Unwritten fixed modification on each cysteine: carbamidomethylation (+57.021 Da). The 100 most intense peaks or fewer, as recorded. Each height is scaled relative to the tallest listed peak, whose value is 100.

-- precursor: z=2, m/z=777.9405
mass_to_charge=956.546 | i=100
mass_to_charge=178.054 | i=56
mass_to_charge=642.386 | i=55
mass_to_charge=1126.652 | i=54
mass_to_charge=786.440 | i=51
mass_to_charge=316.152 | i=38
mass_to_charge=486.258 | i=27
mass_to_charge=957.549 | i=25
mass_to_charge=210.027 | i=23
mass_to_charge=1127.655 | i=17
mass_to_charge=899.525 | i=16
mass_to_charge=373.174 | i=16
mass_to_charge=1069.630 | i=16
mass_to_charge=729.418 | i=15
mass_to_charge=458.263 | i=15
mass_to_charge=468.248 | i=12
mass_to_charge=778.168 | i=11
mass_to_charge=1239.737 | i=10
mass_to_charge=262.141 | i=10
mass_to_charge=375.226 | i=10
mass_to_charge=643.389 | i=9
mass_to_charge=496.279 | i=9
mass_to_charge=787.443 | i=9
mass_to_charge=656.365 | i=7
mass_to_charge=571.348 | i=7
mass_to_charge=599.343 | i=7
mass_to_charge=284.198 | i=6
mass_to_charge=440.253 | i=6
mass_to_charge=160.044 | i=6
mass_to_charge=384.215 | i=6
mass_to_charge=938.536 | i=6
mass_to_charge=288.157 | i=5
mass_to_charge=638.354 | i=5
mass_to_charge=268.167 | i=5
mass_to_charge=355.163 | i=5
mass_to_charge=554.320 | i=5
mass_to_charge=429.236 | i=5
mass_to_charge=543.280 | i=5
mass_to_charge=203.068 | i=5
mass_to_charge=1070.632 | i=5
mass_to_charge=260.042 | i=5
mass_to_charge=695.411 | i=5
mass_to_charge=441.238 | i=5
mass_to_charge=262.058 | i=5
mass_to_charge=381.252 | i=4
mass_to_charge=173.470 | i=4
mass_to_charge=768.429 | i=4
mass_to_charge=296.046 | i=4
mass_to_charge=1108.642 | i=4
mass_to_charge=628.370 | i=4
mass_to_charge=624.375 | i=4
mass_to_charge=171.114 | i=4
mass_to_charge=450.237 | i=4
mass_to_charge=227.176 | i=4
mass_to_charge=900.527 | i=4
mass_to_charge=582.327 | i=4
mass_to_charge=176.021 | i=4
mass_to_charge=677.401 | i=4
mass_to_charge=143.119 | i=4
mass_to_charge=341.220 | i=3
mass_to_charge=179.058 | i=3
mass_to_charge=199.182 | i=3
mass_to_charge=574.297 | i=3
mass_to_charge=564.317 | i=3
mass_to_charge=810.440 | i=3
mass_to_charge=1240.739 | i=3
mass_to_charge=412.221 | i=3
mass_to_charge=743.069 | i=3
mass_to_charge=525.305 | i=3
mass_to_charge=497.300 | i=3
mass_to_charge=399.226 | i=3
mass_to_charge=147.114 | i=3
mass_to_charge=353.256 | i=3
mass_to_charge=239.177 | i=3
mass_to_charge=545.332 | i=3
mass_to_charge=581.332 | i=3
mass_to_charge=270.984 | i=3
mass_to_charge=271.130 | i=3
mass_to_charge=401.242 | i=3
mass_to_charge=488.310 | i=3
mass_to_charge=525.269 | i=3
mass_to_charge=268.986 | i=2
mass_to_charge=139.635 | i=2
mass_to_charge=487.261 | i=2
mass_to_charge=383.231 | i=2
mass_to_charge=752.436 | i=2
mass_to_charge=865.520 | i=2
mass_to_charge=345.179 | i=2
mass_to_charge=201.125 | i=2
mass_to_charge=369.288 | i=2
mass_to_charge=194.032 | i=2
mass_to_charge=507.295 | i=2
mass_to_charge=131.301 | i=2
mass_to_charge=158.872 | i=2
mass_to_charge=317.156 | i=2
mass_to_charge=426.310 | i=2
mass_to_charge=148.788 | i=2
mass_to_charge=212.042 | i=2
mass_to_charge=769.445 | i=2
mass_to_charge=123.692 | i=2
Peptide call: SDILGIGLGSPGLIDK
ID confidence: very strong
PTMs: none | Molecular formula: C69H119N17O23 | Error: -0.0 ppm | Bond coverage: 14 of 15 | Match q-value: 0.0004 | Species: Kuenenia stuttgartiensis
Identified fragments:
143.12: internal LG-CO
147.11: y1
171.11: internal LG
199.18: internal IL-CO
203.07: b2
227.18: internal IL
262.14: y2
268.17: internal PGL
284.20: internal ILG
288.16: a3
316.15: b3
317.16: b3 M+1
341.22: internal LGIG
375.23: y3
381.25: internal PGLI
399.23: internal DILG
401.24: a4
429.24: b4
458.26: a5
468.25: b5-H2O
486.26: b5
487.26: b5 M+1
488.31: y4
496.28: internal PGLID
545.33: y5
571.35: a6
581.33: b6-H2O
599.34: b6
624.38: y6-H2O
628.37: a7
638.35: b7-H2O
642.39: y6
643.39: y6 M+1
656.37: b7
729.42: y7
768.43: y8-H2O
769.45: b8
786.44: y8
787.44: y8 M+1
899.53: y9
900.53: y9 M+1
938.54: y10-H2O
956.55: y10
957.55: y10 M+1
1069.63: y11
1070.63: y11 M+1
1108.64: y12-H2O
1126.65: y12
1127.66: y12 M+1
1239.74: y13
1240.74: y13 M+1

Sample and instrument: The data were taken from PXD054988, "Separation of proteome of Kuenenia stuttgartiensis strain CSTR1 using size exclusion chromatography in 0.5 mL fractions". The analysed material came from Candidatus Kuenenia stuttgartensis. Cell extract of the anammox bacterium Kuenenia stuttgartiensis strain CSTR1 was separated by size exclusion chromatography into 0.5 mL fractions. Each fraction and the crude extract were analysed by shotgun proteomics to map protein elution profiles. Recorded for this sample: run type: fraction series; strain: CSTR1; material: cell extract; extract: size exclusion fraction F18 (0.5 mL); fraction: F18. Proteins were cut into peptides with trypsin. Spectra were recorded on Orbitrap Fusion using HCD fragmentation.